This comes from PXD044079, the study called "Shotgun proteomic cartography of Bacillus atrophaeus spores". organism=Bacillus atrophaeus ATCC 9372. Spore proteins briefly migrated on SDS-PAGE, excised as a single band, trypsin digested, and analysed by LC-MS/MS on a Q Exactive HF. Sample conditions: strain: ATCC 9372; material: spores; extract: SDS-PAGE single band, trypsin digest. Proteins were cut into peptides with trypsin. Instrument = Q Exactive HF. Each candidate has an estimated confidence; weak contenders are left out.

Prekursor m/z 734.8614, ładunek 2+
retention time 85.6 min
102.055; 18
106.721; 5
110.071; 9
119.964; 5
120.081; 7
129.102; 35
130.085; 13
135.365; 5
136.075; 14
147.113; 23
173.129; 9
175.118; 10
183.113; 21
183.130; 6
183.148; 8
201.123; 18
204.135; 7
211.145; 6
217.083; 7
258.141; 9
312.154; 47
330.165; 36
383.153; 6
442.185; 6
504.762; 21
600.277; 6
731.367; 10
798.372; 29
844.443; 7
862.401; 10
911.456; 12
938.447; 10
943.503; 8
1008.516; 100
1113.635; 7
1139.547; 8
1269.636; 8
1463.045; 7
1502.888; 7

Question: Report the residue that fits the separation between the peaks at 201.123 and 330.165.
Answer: The residue matching the gap of 129.042 is glutamate (E), residue mass 129.043.

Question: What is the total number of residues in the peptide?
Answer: Residue count: 13.

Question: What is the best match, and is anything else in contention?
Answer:
#1 LSEMPLSNGMYVK, 99%

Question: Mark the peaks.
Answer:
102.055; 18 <immonium E>
106.721; 5 <unassigned>
110.071; 9 <unassigned>
119.964; 5 <unassigned>
120.081; 7 <unassigned>
129.102; 35 <y1-18>
130.085; 13 <y1-17>
135.365; 5 <unassigned>
136.075; 14 <immonium Y>
147.113; 23 <y1>
173.129; 9 <a2>
175.118; 10 <unassigned>
183.113; 21 <b2-18>
183.130; 6 <unassigned>
183.148; 8 <internal-PL-28>
201.123; 18 <b2>
204.135; 7 <unassigned>
211.145; 6 <internal-PL>
217.083; 7 <internal-SE>
258.141; 9 <unassigned>
312.154; 47 <b3-18>
330.165; 36 <b3>
383.153; 6 <unassigned>
442.185; 6 <unassigned>
504.762; 21 <y9^2+>
600.277; 6 <internal-PLSNGM>
731.367; 10 <unassigned>
798.372; 29 <y7>
844.443; 7 <unassigned>
862.401; 10 <unassigned>
911.456; 12 <y8>
938.447; 10 <unassigned>
943.503; 8 <unassigned>
1008.516; 100 <y9>
1113.635; 7 <unassigned>
1139.547; 8 <y10>
1269.636; 8 <unassigned>
1463.045; 7 <unassigned>
1502.888; 7 <unassigned>

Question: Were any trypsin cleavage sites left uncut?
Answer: None were missed.

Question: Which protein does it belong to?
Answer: DUF2140 family protein (BATR1942_08715, A0ABN3ZES4), residues 155 to 167.

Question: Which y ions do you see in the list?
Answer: y1, y7, y8, y9 and y10.